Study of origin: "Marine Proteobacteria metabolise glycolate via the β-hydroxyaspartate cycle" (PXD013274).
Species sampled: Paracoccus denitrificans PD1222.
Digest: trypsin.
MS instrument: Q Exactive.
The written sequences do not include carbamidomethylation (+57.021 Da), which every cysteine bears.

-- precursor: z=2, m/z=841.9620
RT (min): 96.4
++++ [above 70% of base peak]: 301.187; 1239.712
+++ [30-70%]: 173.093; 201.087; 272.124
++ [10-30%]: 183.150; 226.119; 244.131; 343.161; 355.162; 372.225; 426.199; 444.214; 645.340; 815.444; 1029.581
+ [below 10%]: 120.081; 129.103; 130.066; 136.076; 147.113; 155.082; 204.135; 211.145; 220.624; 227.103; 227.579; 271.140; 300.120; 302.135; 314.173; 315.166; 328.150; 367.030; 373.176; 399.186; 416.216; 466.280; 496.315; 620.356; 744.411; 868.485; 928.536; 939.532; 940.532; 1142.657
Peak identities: 129.103 y1-H2O, 147.113 y1, 155.082 internal-PG, 173.093 a2, 183.150 internal-PL-CO, 201.087 b2, 204.135 y2, 211.145 internal-PL, 226.119 internal-APG, 244.131 a3, 272.124 b3, 301.187 y3, 315.166 a4, 343.161 b4, 372.225 y4, 416.216 a5, 426.199 b5-H2O, 444.214 b5, 496.315 internal-PLTLA, 620.356 y12^2, 645.340 y6, 744.411 y7, 815.444 y8, 868.485 b9, 928.536 y9, 1029.581 y10, 1142.657 y11, 1239.712 y12
Ranking: {"AEAATPLTLAVCLAPGK": "99%"}
Chemical formula: C74H127N19O23S
Calculated monoisotopic mass: 1681.9073 Da
Precursor error: +1.3 ppm
Intensity explained: 83%
Taxon: Paracoccus denitrificans
Residues whose order the peaks leave open: A1-E2, C12-L13